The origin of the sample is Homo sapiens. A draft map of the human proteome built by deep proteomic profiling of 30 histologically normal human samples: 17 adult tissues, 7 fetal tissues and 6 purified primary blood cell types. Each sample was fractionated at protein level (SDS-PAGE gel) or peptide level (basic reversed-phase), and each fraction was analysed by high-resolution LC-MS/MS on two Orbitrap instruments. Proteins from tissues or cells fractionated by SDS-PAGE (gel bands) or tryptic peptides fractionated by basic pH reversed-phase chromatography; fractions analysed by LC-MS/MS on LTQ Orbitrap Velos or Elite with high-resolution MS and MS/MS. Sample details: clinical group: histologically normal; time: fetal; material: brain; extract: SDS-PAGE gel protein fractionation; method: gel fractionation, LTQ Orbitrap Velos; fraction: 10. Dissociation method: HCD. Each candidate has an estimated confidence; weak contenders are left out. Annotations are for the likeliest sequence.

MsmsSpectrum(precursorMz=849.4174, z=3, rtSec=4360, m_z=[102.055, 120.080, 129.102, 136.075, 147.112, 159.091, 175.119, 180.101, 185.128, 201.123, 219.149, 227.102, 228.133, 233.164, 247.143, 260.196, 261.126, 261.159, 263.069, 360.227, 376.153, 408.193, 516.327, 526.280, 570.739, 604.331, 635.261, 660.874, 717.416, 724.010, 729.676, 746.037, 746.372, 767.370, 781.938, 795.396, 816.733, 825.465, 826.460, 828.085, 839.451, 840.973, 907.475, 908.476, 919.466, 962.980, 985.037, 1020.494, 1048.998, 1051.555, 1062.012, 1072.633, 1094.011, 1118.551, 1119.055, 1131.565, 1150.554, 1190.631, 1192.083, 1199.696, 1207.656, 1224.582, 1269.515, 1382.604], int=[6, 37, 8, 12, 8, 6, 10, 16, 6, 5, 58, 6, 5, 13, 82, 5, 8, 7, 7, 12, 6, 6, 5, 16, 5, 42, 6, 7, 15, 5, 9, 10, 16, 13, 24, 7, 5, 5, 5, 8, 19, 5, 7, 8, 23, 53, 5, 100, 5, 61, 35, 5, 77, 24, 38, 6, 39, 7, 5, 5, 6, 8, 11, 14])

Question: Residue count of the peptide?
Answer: The peptide has 21 residues.

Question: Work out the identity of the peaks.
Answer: 1207.656 y10; 604.331 y10++; 660.874 y11++ +I; 717.416 y12++ +L; 781.938 y13++ +E; 839.451 y14++ +D; 919.466 y15++ +C(+57.02); 962.980 y16++ +S; 1020.494 y17++ +D; 1094.011 y18++ +M(+15.99); 729.676 y18+++; 1150.554 y19++ +I; 767.370 y19+++; 247.143 b2 +VF; 360.227 b3 +I; 1190.631 y10-NH3; 1062.012 y18-CH4SO++; 1118.551 y19-CH4SO++; 219.149 a2; 828.085 precursor-CH4SO+++; 227.102 int. PE; 228.133 int. LN; 233.164 int. FI-CO; 261.126 int. IM(+15.99); 261.159 int. FI; 263.069 int. M(+15.99)D; 376.153 int. IM(+15.99)D; 102.055 E immonium; 120.080 F immonium; 136.075 Y immonium; 1119.055 y19-CH4SO++ iso1

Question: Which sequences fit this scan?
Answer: VFIM(+15.99)DSC(+57.02)DELIPEYLNFIRGV - 0.99